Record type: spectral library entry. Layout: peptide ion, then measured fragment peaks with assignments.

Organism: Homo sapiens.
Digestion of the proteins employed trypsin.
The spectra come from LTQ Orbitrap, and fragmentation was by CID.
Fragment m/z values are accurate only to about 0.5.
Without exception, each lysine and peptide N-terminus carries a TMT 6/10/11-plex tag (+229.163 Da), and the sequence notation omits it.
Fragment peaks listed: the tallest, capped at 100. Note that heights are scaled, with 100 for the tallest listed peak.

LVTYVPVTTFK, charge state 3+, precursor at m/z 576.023
280.12 1
354.03 1
363.18 2
376.25 24 y1
377.48 1
403.17 3 b5^2
441.23 1
452.02 11 b6^2
452.84 2
461.16 30 y6^2
461.83 9
463.18 3
470.44 1
484.06 2
487.34 1
500.87 1
501.49 7 b7^2
505.24 1
506.36 1
510.80 1
519.35 2
523.27 27 y2
524.28 7 y2 iso1
526.18 1
531.22 1
538.45 2
542.99 5
543.96 1
551.52 7
552.19 9 b8^2
555.15 3
561.68 2
563.23 2
564.11 100
565.14 3
567.27 2
570.08 12 p-H2O^3
584.36 5
593.54 55 b9-H2O^2
594.71 2
601.61 1
602.43 14 b9^2
612.27 2
624.31 6 y3
625.50 5
667.00 40 b10-H2O^2
675.04 2
676.05 17 b10^2
688.13 1
689.09 2
706.21 5
707.29 2
717.29 2
725.39 7 y4
726.29 3 y4 iso1
731.87 2
732.54 1
745.95 1
788.58 6
805.42 33 b5
806.56 8 b5 iso1
822.53 1
894.20 2
921.39 4 y6
922.34 1 y6 iso1
930.16 1
1001.63 6 b7
1002.50 2 b7 iso1
ID confidence: confident, 99%

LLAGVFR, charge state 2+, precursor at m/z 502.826
158.03 8 y1-NH3
158.68 1
175.01 22 y1
175.99 2
177.30 1
187.88 3
190.01 11
190.94 2
191.77 1
216.86 2
219.01 3
230.07 22
230.86 2
245.29 1
247.16 1
262.09 5
287.01 1
288.03 1
305.09 26 y2-NH3
306.09 2
315.35 10
322.01 4 y2
328.03 2
343.13 24 b1
344.04 5
368.07 1
375.05 3
375.88 4
376.65 2
377.66 2
382.39 2
415.62 2
419.59 2
421.20 4 y3
428.16 2 a2
441.28 2
449.95 2
456.38 25 b2
457.26 2 b2 iso1
459.16 2
461.04 1
463.10 2
473.53 1
478.29 6 y4
480.05 5
480.75 3
481.57 9
482.31 2
485.75 6
488.05 1
489.21 2
494.04 21 p-H2O^2
494.79 3
527.23 12 b3
529.32 2
532.21 3 y5-NH3
541.04 8
548.35 2
549.09 17 y5
550.08 7 y5 iso1
553.61 1
558.94 1
560.18 1
578.78 1
584.12 25
585.39 10
611.72 2
615.42 1
620.17 2
628.83 3
643.28 3
645.28 2 y6-NH3
655.45 12
662.32 44 y6
663.34 7 y6 iso1
683.38 100 b5
684.45 12 b5 iso1
685.28 4
723.11 2
742.41 1
753.20 4
775.43 21
776.67 6
802.23 4
803.32 2
814.75 2
828.39 2
829.34 2
830.52 28 b6
831.39 12 b6 iso1
846.35 28
847.27 47
848.26 31
849.54 11
850.32 2
851.39 1
877.18 2
900.16 4
934.75 9
977.13 3
ID confidence: confident, 99%